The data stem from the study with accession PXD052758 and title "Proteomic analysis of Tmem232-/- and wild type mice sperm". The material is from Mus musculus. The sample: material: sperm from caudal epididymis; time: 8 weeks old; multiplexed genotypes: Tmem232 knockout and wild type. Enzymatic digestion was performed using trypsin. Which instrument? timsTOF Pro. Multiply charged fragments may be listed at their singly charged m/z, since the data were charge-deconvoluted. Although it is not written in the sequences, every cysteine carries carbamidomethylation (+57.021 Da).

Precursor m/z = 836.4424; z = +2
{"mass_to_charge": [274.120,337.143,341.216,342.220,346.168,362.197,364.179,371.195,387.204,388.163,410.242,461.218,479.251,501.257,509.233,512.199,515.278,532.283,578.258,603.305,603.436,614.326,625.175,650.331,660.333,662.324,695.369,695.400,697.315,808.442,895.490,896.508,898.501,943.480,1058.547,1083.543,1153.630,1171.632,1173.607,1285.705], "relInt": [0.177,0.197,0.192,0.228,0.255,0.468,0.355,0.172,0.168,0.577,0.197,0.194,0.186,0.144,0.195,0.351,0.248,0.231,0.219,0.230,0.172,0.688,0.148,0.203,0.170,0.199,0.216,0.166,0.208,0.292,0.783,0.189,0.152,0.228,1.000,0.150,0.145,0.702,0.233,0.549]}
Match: NLCLLYSLYGISQK (prob. 99%)
Molecular formula: C76H122N18O22S | Mass error: +0.0 ppm | Matched intensity: 48% | Bonds covered: 7 of 13 | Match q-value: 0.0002 | Precursor neutral mass: 1670.870 Da | Order not shown by the fragments: N1-C3, Y9-I11, S12-K14
Fragment ions: y9+ 1058.547 | y8+ 895.490 | y10+ 1171.632 | b5+ 614.326 | b3+ 388.163 | y3+ 362.197 | y7+ 808.442 | y5-NH3+ 515.278 | y6+ 695.369 | internal-LC 274.120 | internal-LCL 387.204 | y10-H2O+ 1153.630 | b4+ 501.257